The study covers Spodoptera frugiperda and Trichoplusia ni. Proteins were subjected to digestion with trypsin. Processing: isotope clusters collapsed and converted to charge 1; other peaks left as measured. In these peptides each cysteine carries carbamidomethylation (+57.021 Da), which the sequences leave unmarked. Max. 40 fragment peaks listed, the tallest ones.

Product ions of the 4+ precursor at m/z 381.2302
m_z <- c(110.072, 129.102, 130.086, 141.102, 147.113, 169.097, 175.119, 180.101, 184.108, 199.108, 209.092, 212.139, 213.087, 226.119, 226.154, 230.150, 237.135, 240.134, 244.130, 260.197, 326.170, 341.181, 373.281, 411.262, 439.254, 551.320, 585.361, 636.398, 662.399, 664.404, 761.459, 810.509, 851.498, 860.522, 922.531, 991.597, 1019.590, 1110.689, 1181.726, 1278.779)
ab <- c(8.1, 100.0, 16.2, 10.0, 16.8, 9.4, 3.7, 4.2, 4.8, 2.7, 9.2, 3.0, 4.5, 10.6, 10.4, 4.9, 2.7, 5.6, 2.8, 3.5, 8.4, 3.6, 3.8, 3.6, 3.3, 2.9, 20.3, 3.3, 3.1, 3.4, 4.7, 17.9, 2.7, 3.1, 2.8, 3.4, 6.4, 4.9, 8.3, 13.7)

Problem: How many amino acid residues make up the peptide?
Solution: It contains 14 residues.

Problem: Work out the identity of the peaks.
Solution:
147.11	y_1 +K
260.20	y_2 +I
373.28	y_3 +L
585.36	y_5 +PD
810.51	y_7 +PK
1110.69	y_10 +ATK
1181.73	y_11 +A
1278.78	y_12 +P
244.13	b_2 +DK
341.18	b_3 +P
129.10	y_1-H2O
130.09	y_1-NH3
226.12	b_2-H2O
761.46	precursor 2+
240.13	PAA internal
326.17	PDL internal
439.25	PDLI internal
551.32	PKPDL internal
664.40	PKPDLI internal

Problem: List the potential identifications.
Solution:
* DKPAATKPKPDLIK, near certain

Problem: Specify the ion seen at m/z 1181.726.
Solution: It is y_11 at m/z 1181.726: the last 11 residues (AATKPKPDLIK), charge 1+.

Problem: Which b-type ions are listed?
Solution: b2 and b3.

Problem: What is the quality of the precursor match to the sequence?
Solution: The calculated m/z comes out at 381.2304, for an error of -0.6 ppm.

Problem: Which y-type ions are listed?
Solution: y1, y2, y3, y5, y7, y10, y11 and y12.